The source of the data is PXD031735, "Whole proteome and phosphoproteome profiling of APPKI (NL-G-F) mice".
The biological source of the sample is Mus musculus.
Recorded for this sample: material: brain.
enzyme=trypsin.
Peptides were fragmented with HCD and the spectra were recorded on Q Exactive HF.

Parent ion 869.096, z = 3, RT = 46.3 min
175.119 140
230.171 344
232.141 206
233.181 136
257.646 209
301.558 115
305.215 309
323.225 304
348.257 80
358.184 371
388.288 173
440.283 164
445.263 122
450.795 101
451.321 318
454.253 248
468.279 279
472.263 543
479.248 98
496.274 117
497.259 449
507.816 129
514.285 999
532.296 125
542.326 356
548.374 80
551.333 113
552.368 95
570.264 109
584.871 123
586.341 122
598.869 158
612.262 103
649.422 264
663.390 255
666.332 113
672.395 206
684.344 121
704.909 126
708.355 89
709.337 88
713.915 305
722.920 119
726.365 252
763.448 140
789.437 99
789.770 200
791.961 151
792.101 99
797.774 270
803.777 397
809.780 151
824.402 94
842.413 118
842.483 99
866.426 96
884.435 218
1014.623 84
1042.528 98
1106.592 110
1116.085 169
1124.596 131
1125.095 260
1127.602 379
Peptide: [+304.2071]-YK[+304.2071]NSLET[+79.9663]VGTPDS[+79.9663]GRGR 45% / [+304.2071]-YK[+304.2071]NS[+79.9663]LETVGTPDS[+79.9663]GRGR 40% / [+304.2071]-YK[+304.2071]NSLETVGT[+79.9663]PDS[+79.9663]GRGR 15%
From protein: Synaptotagmin-7 (Syt7, Q9R0N7); Neutral mass: 2604.266 Da
Identified fragments, assuming the first:
* 175.119 = y1
* 232.141 = y2
* 445.263 = y4
* 612.262 = y5
* 468.279 = b1
* 450.795 = b2(2+)
* 1014.623 = b3
* 507.816 = b3(2+)
* 551.333 = b4(2+)
* 672.395 = b6(2+)
* 514.285 = y5-H3PO4
* 257.646 = y5-H3PO4(2+)
* 726.365 = y7-H3PO4
* 884.435 = y9-H3PO4
* 542.326 = b4-H2O(2+)
* 598.869 = b5-H2O(2+)
* 663.390 = b6-H2O(2+)
* 713.915 = b7-H3PO4(2+)
* 763.448 = b8-H3PO4(2+)
* 791.961 = b9-H3PO4(2+)
* 842.483 = b10-H3PO4(2+)
* 440.283 = a1
* 305.215 = whole tag